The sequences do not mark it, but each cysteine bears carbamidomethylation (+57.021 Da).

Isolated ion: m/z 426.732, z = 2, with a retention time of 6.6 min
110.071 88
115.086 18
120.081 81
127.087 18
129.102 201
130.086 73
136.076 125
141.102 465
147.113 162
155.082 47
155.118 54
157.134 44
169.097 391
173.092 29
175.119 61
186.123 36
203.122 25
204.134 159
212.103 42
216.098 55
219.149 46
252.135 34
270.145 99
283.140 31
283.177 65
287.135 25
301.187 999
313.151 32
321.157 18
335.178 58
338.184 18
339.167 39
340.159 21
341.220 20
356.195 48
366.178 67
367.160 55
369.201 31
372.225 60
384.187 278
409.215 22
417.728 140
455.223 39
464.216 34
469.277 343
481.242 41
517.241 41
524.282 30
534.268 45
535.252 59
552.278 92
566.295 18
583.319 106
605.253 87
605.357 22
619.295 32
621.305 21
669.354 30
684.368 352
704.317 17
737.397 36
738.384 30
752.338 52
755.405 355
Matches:
  PATNPAPGK - 0.99
Theoretical neutral mass: 851.4501 Da | Share of listed intensity explained: 83% | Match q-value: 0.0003 | Organism: Homo sapiens | Observed mass: 851.449 Da | Specificity: one end was not made by the enzyme
Marked peaks:
- 127.087: PG-CO internal
- 129.102: y1-H2O
- 130.086: y1-NH3
- 141.102: a2
- 147.113: y1
- 155.082: PG internal
- 169.097: b2
- 173.092: AT internal
- 186.123: y2-H2O
- 204.134: y2
- 212.103: NP internal
- 216.098: TN internal
- 252.135: b3-H2O
- 270.145: b3
- 283.140: NPA internal
- 283.177: y3-H2O
- 287.135: ATN internal
- 301.187: y3
- 313.151: TNP internal
- 356.195: a4
- 366.178: b4-H2O
- 367.160: b4-NH3
- 369.201: y8-H2O²⁺
- 372.225: y4
- 384.187: b4
- 417.728: prec-H2O²⁺
- 464.216: b5-NH3
- 469.277: y5
- 481.242: b5
- 524.282: a6
- 534.268: b6-H2O
- 535.252: b6-NH3
- 552.278: b6
- 566.295: y6-NH3
- 583.319: y6
- 684.368: y7
- 737.397: y8-H2O
- 738.384: y8-NH3
- 755.405: y8

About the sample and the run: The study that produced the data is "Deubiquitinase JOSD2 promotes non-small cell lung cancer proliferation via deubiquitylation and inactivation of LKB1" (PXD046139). Sample organism: Homo sapiens. The sample: material: cell lysate affinity pull-down. Digestion enzyme: trypsin. The spectra come from Q Exactive Plus, and fragmentation was by HCD.